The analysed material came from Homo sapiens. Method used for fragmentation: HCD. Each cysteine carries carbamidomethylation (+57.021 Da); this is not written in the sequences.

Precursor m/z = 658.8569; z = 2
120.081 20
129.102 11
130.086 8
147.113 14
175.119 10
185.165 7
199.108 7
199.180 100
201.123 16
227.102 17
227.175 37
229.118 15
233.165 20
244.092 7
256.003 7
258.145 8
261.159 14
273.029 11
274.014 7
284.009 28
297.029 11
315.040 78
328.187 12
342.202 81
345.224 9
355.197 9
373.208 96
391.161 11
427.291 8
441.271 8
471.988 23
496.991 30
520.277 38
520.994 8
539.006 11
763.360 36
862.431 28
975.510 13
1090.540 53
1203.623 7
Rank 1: ILDLVNEFPEK
Certainty: firm, 99%
Not ruled out: n/a
Mods: none | Elemental formula: C61H97N13O19 | Monoisotopic mass: 1315.7024 Da | Backbone bonds with an ion: 8 of 10 | Protein: Oxidoreductase NAD-binding domain-containing protein 1 (OXNAD1, Q96HP4) | Location: 228-238 | Organism: Homo sapiens | Observed mass: 1315.699 Da
Ion assignments: 120.081 = imm. F; 129.102 = y1-H2O; 130.086 = y1-NH3; 147.113 = y1; 199.108 = internal PE-CO; 199.180 = a2; 201.123 = internal LD-CO; 227.102 = internal PE; 227.175 = b2; 229.118 = internal LD; 244.092 = internal NE; 258.145 = y2-H2O; 328.187 = internal DLV; 342.202 = b3; 355.197 = y3-H2O; 373.208 = y3; 391.161 = internal NEF; 441.271 = internal LDLV; 520.277 = y4; 763.360 = y6; 862.431 = y7; 975.510 = y8; 1090.540 = y9; 1203.623 = y10